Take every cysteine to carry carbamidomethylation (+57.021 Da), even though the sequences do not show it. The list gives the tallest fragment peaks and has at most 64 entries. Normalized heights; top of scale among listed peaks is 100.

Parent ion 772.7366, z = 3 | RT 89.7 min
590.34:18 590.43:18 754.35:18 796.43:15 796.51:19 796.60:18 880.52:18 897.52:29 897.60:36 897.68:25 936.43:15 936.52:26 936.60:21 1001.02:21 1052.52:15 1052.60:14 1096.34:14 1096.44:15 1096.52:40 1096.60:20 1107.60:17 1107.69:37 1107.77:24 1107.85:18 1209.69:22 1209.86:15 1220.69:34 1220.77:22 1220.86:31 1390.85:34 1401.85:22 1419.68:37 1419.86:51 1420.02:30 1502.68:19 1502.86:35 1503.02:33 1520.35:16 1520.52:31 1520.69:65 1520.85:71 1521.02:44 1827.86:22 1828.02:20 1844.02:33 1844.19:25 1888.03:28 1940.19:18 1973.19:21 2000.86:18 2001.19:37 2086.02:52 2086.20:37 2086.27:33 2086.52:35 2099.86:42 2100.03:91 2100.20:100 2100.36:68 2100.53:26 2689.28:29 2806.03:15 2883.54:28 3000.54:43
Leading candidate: VLLENNITPIICCGETLQTK
Confidence in the match: 0.90
Molecular formula: C99H170N26O33S2
Monoisotopic mass: 2315.1865 Da
Intensity explained: 22%
Bonds covered: 8 of 19
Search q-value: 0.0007
From protein: Triosephosphate isomerase (tpiA, Q6MSF2)
Protein positions: 112-131
Order taken from the database: V1-L2, L3-I7, P9-I10, C13-E15, L17-K20
Labelled peaks: y5 590.43, b7 796.51, b8-NH3 880.52, b8 897.60, y8 936.52, y18²⁺ 1052.52, y9 1096.52, b10 1107.69, y10 1209.69, b11 1220.69, y12 1419.86, y13-H2O 1502.68, y13 1520.85, b16 1827.86

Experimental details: Organisms in this study: Mycoplasmoides genitalium G37 and Mycoplasma mycoides subsp. capri str. GM12. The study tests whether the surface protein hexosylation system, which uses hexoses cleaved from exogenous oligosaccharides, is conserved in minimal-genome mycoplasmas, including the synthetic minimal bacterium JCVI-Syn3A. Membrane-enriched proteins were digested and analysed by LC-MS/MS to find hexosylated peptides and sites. Experimental condition: strain: JCVI-Syn3A; material: membrane-enriched cell fraction; genotype: synthetic minimal genome; medium: SP4 medium with 3 mg/mL maltose; time: stationary phase; extract: trypsin/Lys-C digest, C18 cleanup. Cleaved with trypsin. What were the spectra measured on? LTQ Orbitrap Velos Pro. MS2 resolution: low (0.5 m/z tolerance).